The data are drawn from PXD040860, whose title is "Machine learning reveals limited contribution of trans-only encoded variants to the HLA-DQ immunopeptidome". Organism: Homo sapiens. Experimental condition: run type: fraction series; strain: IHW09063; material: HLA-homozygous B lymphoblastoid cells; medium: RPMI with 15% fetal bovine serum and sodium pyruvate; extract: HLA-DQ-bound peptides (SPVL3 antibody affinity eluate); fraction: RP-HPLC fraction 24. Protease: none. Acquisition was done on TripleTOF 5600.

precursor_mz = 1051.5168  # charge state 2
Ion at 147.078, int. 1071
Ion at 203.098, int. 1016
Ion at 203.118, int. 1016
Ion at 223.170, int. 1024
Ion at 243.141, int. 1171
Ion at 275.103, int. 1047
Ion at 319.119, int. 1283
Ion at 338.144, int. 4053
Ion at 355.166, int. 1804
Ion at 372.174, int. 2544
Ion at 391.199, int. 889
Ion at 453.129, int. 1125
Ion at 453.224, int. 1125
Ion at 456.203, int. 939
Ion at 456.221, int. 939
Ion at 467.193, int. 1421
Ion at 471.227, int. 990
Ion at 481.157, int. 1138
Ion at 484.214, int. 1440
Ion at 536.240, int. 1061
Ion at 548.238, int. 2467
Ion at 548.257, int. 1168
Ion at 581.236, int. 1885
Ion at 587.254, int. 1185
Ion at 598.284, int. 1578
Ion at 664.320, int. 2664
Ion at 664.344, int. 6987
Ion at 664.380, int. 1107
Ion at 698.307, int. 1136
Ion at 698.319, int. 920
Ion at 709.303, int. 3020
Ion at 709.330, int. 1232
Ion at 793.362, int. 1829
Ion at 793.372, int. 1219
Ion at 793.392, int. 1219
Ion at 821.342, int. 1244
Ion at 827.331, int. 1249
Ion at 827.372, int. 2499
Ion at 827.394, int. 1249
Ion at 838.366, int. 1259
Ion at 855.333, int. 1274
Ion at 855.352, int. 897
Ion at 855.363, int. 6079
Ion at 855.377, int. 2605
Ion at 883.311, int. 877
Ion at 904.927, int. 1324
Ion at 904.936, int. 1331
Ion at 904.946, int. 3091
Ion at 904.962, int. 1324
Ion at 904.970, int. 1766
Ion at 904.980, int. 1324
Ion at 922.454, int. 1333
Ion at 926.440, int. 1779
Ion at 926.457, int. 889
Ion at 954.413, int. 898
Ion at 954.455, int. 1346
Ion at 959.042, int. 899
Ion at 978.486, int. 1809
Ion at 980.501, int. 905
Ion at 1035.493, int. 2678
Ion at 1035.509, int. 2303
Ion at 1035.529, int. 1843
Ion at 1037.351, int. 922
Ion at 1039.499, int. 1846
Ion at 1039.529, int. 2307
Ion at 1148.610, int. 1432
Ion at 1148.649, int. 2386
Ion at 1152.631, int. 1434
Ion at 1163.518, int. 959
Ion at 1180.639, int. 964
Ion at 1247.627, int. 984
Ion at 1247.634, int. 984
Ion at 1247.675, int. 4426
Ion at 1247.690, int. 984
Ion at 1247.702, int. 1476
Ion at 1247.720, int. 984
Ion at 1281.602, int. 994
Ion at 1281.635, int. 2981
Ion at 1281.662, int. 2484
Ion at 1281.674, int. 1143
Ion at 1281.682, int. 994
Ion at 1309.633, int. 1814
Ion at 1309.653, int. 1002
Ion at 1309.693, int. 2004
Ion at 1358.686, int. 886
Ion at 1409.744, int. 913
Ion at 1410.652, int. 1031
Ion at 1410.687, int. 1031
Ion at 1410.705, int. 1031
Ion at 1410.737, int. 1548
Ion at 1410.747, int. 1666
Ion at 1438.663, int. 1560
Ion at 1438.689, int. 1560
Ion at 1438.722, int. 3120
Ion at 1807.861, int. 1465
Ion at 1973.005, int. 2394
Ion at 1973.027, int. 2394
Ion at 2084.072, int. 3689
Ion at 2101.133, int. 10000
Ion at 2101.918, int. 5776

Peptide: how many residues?
17 residues in total.

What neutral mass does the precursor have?
Evaluating 2 × (m/z − 1.00728) gives 2101.019 Da.

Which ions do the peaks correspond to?
147.08: y1, 338.14: b3-NH3, 355.17: b3, 372.17: int LEE, 456.22: a4, 467.19: b4-NH3, 471.23: int NQEV, 484.21: b4, 548.24: y4-NH3, 581.24: b5-NH3, 598.28: b5, 664.34: y5, 709.30: b6-NH3, 793.39: y6, 827.37: a7, 838.37: b7-NH3, 855.36: b7, 904.95: b15^2, 922.45: y7, 926.44: a8, 954.41: b8, 978.49: b16^2, 1035.51: y8, 1148.61: y9, 1180.64: b10, 1247.68: y10, 1281.66: a11, 1309.63: b11, 1358.69: y11-H2O, 1410.69: a12, 1438.69: b12, 1973.01: y16-H2O

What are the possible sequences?
(pyro)-QSRENQEVILEEVRDFQ [near certain]

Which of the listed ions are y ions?
y1, y5, y6, y7, y8, y9 and y10.